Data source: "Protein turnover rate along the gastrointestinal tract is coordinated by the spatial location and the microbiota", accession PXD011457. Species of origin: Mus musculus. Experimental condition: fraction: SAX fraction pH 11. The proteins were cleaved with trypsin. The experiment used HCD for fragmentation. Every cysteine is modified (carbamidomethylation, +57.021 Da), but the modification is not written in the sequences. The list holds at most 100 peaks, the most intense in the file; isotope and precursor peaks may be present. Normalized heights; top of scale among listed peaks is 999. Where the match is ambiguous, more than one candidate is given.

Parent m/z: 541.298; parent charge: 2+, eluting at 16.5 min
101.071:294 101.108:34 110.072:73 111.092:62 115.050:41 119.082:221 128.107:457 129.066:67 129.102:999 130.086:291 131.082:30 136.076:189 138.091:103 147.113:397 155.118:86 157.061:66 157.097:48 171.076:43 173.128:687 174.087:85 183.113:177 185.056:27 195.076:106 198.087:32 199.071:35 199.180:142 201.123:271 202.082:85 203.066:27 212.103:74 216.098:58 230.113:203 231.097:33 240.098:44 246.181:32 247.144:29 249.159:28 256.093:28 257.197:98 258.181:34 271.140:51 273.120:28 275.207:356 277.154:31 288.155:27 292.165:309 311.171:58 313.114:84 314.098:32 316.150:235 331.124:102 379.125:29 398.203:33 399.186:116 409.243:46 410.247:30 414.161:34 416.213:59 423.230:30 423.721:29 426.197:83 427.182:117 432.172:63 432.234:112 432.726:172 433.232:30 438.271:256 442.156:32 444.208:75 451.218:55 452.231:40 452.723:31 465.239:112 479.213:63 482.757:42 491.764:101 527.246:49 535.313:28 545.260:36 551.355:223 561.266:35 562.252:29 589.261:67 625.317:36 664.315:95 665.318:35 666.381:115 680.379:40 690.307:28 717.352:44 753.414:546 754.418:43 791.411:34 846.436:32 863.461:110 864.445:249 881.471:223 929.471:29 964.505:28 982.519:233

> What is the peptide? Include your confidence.
VTQSDLYKK
Est. probability: 0.99

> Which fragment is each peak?
129.102	y1-18
173.128	a2
753.414	y6
147.113	y1
275.207	y2
292.165	internal-YK
101.071	imm(Q)
130.086	y1-17
201.123	b2
438.271	y3
864.445	y7-17
316.150	internal-SDL
982.519	y8
551.355	y4
881.471	y7
230.113	internal-TQ
136.076	imm(Y)
183.113	b2-18
432.726	y7-17^2+
399.186	b4-17
666.381	y5
432.234	y7-18^2+
863.461	y7-18
331.124	internal-QSD
491.764	y8^2+
257.197	y2-18
313.114	internal-QSD-18
444.208	internal-QSDL
212.103	internal-TQ-18
432.172	internal-TQSD
479.213	internal-SDLY
416.213	b4
216.098	internal-QS
311.171	b3-18
754.418	y6 isotope
482.757	y8-18^2+
101.108	imm(K)
258.181	y2-17
398.203	b4-18
198.087	internal-QS-18
277.154	internal-LY
433.232	y7-17^2+ isotope
964.505	y8-18
249.159	internal-LY-28
203.066	internal-SD
185.056	internal-SD-18

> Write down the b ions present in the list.
b2 and b4.

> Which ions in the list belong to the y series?
y1, y2, y3, y4, y5, y6, y7 and y8.